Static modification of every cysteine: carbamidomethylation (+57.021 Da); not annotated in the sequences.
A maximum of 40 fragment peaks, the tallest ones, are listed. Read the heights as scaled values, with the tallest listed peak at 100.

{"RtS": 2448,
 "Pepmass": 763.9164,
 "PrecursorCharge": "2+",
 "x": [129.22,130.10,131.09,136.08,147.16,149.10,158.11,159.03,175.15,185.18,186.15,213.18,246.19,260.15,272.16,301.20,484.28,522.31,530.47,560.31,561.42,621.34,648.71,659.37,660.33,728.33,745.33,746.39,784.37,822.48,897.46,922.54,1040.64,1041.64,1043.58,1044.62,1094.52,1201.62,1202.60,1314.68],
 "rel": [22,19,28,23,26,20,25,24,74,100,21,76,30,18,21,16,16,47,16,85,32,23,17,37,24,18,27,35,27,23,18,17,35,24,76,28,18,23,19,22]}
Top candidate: LVLGTPEEQHYIK (confidence 0.99)
Modified residues: none
Calculated monoisotopic mass: 1525.8140 Da
Precursor error: +2.8 ppm
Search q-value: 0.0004
Protein: SET domain-containing protein (Tb03.27F10.740, Q57WV8)
Residues the ladder does not order: L1-V2, G4-T5, P6-Q9, H10-Y11
Matched peaks: {"147.16": "y1", "260.15": "y2", "560.31": "y4", "1043.58": "y8", "522.31": "y8^2", "1201.62": "y10", "1314.68": "y11", "213.18": "b2", "484.28": "b5", "129.22": "y1-H2O", "185.18": "a2", "136.08": "imm. Y", "561.42": "y4+i", "1044.62": "y8+i", "1202.60": "y10+i"}

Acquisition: Sampled organism(s): Trypanosoma brucei. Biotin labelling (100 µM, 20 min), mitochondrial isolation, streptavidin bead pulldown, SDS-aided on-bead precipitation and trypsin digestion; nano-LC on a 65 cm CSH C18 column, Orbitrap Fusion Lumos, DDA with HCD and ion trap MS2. Sample conditions: strain: procyclic form 29-13; material: mitochondrial extract; extract: streptavidin pulldown of biotinylated proteins; genotype: RESC8-TurboID, RESC14 RNAi. For digestion, trypsin was used. MS instrument: Orbitrap Fusion Lumos | fragmentation: HCD. The fragment scans are low resolution (about ±0.5 m/z).